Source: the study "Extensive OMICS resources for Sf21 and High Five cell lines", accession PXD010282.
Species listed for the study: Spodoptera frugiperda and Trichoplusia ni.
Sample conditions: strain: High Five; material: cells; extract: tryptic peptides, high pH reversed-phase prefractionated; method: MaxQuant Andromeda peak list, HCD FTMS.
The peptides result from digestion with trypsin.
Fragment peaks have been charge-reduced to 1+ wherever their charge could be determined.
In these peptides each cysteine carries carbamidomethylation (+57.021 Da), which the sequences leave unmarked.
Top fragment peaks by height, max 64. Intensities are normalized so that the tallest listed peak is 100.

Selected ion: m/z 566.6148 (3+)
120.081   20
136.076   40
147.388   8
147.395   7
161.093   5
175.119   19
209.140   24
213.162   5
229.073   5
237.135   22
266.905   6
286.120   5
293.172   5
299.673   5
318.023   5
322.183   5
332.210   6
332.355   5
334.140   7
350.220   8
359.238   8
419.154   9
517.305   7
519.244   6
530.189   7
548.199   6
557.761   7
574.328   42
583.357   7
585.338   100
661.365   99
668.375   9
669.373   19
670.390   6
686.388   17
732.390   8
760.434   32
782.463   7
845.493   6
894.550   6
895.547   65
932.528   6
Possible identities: {"STYLEESQVSGTLQR": 0.90}
Modifications: none; Elemental formula: C71H116N20O28; Monoisotopic mass: 1696.8268 Da; Precursor mass error: -2.5 ppm; Bond coverage: 5 of 14; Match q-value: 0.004; Protein match: Translin-associated factor X-interacting protein 1-like (LOC113505361, A0A7E5WU74); Species: Trichoplusia ni; Observed mass: 1696.823 Da
Peak assignments: imm Y = 136.08; a2 = 161.09; y1 = 175.12; y6-18^2+ = 322.18; b3-18 = 334.14; y4 = 517.31; y5 = 574.33; y6 = 661.37; y7 = 760.43